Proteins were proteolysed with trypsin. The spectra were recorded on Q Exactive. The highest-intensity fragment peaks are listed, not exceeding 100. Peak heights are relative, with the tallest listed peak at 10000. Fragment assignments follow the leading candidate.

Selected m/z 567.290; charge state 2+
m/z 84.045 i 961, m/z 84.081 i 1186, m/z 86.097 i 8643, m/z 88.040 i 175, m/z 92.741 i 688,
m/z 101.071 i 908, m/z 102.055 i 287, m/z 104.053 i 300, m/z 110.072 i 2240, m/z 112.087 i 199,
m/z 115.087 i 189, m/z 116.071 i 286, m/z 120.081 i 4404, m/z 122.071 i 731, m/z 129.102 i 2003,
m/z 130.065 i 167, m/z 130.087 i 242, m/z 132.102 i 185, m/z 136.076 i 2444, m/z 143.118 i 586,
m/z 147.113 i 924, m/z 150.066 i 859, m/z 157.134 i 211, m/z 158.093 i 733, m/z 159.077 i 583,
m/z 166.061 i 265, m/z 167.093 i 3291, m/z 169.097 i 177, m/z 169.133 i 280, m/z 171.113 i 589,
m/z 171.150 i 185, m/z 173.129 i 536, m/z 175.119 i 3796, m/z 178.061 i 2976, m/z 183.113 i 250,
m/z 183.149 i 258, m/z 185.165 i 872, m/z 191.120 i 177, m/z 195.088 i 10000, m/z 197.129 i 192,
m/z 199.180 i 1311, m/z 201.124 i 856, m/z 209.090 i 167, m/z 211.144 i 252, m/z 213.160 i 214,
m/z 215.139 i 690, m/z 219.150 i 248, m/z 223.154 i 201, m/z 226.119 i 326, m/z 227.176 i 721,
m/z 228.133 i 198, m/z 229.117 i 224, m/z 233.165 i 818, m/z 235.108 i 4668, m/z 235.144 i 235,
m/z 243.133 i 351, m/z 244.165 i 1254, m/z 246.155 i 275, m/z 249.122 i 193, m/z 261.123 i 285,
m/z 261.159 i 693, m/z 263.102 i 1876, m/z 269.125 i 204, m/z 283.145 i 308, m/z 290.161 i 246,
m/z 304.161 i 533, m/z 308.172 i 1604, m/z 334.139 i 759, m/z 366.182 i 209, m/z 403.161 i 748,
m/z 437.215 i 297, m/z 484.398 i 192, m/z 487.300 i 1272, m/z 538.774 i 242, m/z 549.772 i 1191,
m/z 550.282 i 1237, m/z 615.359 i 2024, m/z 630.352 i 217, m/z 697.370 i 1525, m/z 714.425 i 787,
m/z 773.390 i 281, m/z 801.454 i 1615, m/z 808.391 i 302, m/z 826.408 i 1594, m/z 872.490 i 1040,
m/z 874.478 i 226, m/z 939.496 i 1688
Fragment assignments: {"175.119": "y1", "304.161": "y2", "697.370": "y5", "826.408": "y6", "939.496": "y7", "195.088": "b2", "308.172": "b3", "437.215": "b4", "366.182": "b6^2+", "158.093": "y1-NH3", "808.391": "y6-H2O", "290.161": "b3-H2O", "167.093": "a2", "201.124": "int. VE-CO", "215.139": "int. LE-CO", "229.117": "int. VE", "243.133": "int. LE", "84.045": "immonium E-H2O", "86.097": "immonium L/I", "102.055": "immonium E", "110.072": "immonium H", "112.087": "immonium R-NH3", "120.081": "immonium F"}
Top hit: GHLEFFVER
Reliability: 99%
Not ruled out: none
Modifications: none
Elemental formula: C53H76N14O14
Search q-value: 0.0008
Residues whose order the peaks leave open: G1-H2